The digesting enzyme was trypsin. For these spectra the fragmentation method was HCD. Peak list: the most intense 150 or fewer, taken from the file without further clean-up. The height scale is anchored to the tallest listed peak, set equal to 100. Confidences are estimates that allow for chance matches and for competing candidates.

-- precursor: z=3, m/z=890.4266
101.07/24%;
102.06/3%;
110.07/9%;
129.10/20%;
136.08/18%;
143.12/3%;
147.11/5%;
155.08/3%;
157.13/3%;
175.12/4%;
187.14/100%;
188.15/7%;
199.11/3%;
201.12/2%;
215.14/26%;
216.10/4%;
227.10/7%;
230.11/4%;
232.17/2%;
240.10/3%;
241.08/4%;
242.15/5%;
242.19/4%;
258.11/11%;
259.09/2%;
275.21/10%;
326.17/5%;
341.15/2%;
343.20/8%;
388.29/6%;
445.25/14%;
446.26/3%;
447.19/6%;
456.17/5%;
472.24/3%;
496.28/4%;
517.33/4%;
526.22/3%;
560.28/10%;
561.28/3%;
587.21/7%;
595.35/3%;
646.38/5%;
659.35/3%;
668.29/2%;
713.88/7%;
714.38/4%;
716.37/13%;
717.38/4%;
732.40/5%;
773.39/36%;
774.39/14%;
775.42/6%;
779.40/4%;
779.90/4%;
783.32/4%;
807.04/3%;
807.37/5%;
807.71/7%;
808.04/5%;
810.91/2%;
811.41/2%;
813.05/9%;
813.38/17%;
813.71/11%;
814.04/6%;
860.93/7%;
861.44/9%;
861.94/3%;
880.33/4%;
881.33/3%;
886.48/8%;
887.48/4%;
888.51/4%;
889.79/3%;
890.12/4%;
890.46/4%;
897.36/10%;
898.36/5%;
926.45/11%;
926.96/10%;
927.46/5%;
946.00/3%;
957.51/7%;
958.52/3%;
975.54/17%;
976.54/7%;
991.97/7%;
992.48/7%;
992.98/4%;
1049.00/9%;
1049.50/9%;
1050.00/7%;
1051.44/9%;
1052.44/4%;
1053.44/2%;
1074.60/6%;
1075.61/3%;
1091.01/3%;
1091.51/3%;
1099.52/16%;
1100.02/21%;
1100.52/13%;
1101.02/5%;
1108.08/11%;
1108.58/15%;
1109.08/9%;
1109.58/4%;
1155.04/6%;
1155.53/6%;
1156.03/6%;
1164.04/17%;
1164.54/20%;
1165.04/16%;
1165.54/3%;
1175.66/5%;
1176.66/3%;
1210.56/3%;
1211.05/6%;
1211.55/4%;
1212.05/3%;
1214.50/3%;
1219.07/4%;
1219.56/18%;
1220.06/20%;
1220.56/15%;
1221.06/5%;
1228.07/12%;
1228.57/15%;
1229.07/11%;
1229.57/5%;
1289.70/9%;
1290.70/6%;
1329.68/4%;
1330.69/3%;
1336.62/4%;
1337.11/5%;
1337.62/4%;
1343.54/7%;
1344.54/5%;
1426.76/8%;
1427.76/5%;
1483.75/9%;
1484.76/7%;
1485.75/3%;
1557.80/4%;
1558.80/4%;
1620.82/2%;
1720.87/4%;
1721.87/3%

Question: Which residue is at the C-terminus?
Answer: That is lysine (K).

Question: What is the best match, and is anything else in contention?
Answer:
1. TLQETNMMYMHNTVSLEEELKK	0.99

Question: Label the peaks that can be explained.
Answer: 147.11 y1, 275.21 y2, 388.29 y3, 517.33 y4, 646.38 y5, 775.42 y6, 888.51 y7, 975.54 y8, 1074.60 y9, 1175.66 y10, 1289.70 y11, 1426.76 y12, 713.88 y12^2, 1557.80 y13, 779.40 y13^2, 1720.87 y14, 860.93 y14^2, 926.45 y15^2, 991.97 y16^2, 1049.00 y17^2, 1099.52 y18^2, 1164.04 y19^2, 1228.07 y20^2, 215.14 b2, 343.20 b3, 472.24 b4, 129.10 y1-18, 1091.01 y18-17^2, 1155.04 y19-18^2, 1219.07 y20-18^2, 1219.56 y20-17^2, 326.17 b3-17, 187.14 a2, 201.12 internal TV, 216.10 internal TN, 230.11 internal QE-28, 240.10 internal QE-18, 241.08 internal EE-18, 242.15 internal LQ, 242.19 internal LK, 258.11 internal QE, 259.09 internal EE, 101.07 immonium Q, 102.06 immonium E, 110.07 immonium H, 136.08 immonium Y, 188.15 a2 isotope, 714.38 y12^2 isotope, 779.90 y13^2 isotope, 861.44 y14^2 isotope, 861.94 y14^2 2nd isotope, 926.96 y15^2 isotope, 927.46 y15^2 2nd isotope, 976.54 y8 isotope, 992.48 y16^2 isotope, 992.98 y16^2 2nd isotope, 1049.50 y17^2 isotope, 1050.00 y17^2 2nd isotope, 1075.61 y9 isotope, 1091.51 y18-17^2 isotope, 1100.02 y18^2 isotope, 1100.52 y18^2 2nd isotope, 1101.02 y18^2 3rd isotope, 1155.53 y19-18^2 isotope, 1156.03 y19-18^2 2nd isotope, 1164.54 y19^2 isotope, 1165.04 y19^2 2nd isotope, 1165.54 y19^2 3rd isotope, 1176.66 y10 isotope, 1220.06 y20-17^2 isotope, 1220.56 y20-17^2 2nd isotope, 1221.06 y20-17^2 3rd isotope, 1228.57 y20^2 isotope, 1229.07 y20^2 2nd isotope, 1229.57 y20^2 3rd isotope, 1290.70 y11 isotope, 1427.76 y12 isotope, 1558.80 y13 isotope, 1721.87 y14 isotope

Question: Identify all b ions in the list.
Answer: b2, b3 and b4.